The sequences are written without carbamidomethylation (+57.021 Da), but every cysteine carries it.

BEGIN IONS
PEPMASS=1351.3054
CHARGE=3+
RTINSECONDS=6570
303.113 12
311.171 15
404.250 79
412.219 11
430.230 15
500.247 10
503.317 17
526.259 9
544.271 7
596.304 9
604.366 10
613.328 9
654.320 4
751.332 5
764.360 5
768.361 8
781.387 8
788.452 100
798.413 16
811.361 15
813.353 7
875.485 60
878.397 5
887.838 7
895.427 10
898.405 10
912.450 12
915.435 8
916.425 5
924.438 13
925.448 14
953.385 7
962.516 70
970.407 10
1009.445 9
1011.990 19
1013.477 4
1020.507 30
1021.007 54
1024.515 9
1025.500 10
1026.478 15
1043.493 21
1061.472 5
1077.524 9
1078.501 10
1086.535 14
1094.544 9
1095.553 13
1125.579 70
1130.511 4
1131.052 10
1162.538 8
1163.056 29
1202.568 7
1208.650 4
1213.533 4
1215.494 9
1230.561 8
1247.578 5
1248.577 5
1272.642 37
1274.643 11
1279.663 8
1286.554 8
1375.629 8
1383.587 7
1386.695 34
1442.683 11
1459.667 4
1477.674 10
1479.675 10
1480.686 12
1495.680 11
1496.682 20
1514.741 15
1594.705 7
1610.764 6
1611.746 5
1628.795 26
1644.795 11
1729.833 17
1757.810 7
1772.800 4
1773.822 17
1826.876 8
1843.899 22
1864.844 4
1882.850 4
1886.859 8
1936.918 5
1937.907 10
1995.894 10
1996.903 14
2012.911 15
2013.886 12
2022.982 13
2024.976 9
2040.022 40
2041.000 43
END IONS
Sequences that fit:
1. NLTNGLNANMGFQTSGFNMPVNTNQNFYSSPSTVGVTK 99%
Calculated mass: 4050.8840 Da; Mass error: +2.6 ppm; Intensity explained: 66%; Backbone bonds with an ion: 21 of 37; Species: Homo sapiens; Measured neutral mass: 4050.894 Da; Stretches of unproven order: N1-G5, N7-A8, G11-F12, T14-M19, P20-V21, P31-S32, G35-K38
Peak identities: 303.113 = int NMG | 311.171 = b3-H2O | 404.250 = y4 | 412.219 = int PVNT | 500.247 = b5 | 503.317 = y5 | 526.259 = int PVNTN | 596.304 = b6-NH3 | 604.366 = y6 | 613.328 = b6 | 654.320 = int PVNTNQ | 781.387 = b8-NH3 | 788.452 = y8 | 798.413 = b8 | 875.485 = y9 | 895.427 = b9-NH3 | 912.450 = b9 | 962.516 = y10 | 1011.990 = y19-NH3^2+ | 1020.507 = y19^2+ | 1021.007 = y19^2+ isotope | 1025.500 = b10-H2O | 1026.478 = b10-NH3 | 1043.493 = b10 | 1077.524 = y20-NH3^2+ | 1125.579 = y11 | 1230.561 = b12-NH3 | 1247.578 = b12 | 1248.577 = b12 isotope | 1272.642 = y12 | 1375.629 = b13 | 1386.695 = y13 | 1459.667 = b14-NH3 | 1496.682 = y28-NH3^2+ | 1514.741 = y14 | 1610.764 = y15-H2O | 1611.746 = y15-NH3 | 1628.795 = y15 | 1729.833 = y16 | 1826.876 = y17-NH3 | 1843.899 = y17 | 1864.844 = b18-NH3 | 1995.894 = b19-NH3 | 1996.903 = b19-NH3 isotope | 2012.911 = b19 | 2022.982 = y19-NH3 | 2040.022 = y19

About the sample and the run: The sample was obtained from Homo sapiens. Sample details: material: cells; extract: EGFR immunoprecipitate; method: AP-MS, Q Exactive. The protease used was trypsin. The data were collected using HCD fragmentation.